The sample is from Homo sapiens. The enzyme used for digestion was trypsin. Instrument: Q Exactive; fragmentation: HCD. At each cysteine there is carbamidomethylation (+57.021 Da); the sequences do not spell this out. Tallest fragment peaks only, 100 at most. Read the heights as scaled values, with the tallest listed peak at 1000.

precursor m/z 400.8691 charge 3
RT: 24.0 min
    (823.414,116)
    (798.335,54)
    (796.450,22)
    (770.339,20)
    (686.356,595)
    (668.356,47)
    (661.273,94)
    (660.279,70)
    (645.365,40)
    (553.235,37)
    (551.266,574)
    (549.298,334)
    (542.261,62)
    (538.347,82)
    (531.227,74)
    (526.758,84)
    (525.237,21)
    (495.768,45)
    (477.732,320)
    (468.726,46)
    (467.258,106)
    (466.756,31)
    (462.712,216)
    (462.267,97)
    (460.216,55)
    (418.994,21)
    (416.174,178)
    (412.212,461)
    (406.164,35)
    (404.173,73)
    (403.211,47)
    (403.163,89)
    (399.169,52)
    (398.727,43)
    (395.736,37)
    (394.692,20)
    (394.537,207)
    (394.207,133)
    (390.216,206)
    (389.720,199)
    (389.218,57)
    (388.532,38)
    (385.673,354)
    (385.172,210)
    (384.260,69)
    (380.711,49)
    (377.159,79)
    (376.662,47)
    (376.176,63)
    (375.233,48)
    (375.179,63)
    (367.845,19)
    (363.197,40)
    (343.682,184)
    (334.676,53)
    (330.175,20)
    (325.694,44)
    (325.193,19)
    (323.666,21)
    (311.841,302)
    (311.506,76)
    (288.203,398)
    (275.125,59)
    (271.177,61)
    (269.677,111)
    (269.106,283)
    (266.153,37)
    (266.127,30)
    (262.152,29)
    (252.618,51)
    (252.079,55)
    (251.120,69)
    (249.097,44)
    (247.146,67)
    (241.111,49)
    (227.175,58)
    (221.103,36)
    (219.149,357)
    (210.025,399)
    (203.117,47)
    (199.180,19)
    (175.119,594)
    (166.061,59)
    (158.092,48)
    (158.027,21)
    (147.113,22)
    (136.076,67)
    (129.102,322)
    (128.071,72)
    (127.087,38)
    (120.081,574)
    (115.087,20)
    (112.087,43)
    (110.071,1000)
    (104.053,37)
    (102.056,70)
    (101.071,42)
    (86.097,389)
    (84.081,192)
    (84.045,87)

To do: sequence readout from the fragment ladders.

The 3+ precursor ion, m/z 400.8691, has neutral mass 1199.585 Da.

Stepping through the y ions from the C-terminus, beginning from water plus a proton (19.018):
y1 175.119: +156.101 = R
y2 262.152: +87.033 = S
y3 375.233: +113.081 = L/I
y4 462.267: +87.034 = S
y5 549.298: +87.031 = S
y6 686.356: +137.058 = H
y7 823.414: +137.058 = H
Going from the last y ion to the whole peptide (MH+): 377.18 = residues left unassigned

What the steps support is [gap 377.18]HHSSLSR; they leave the rest open. Mass does not tell L from I, so L stands for either.

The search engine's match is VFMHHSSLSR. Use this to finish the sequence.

Gap 377.18 -> VFM (377.177)
Whole peptide: calculated 1199.587 Da, measured 1199.585.

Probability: 99%
Peak annotations: 175.12 y1 +R; 262.15 y2 +S; 375.23 y3 +L; 462.27 y4 +S; 549.30 y5 +S; 686.36 y6 +H; 343.68 y6^2; 823.41 y7 +H; 412.21 y7^2; 477.73 y8^2 +M; 551.27 y9^2 +F; 367.85 y9^3; 247.15 b2 +VF; 158.09 y1-NH3; 334.68 y6-H2O^2; 468.73 y8-H2O^2; 542.26 y9-H2O^2; 219.15 a2; 241.11 internal MH-CO; 269.11 internal MH; 275.13 internal HH; 406.16 internal MHH; 416.17 internal FMH; 553.24 internal FMHH; 86.10 imm(L/I); 104.05 imm(M); 110.07 imm(H); 112.09 imm(R-NH3); 120.08 imm(F)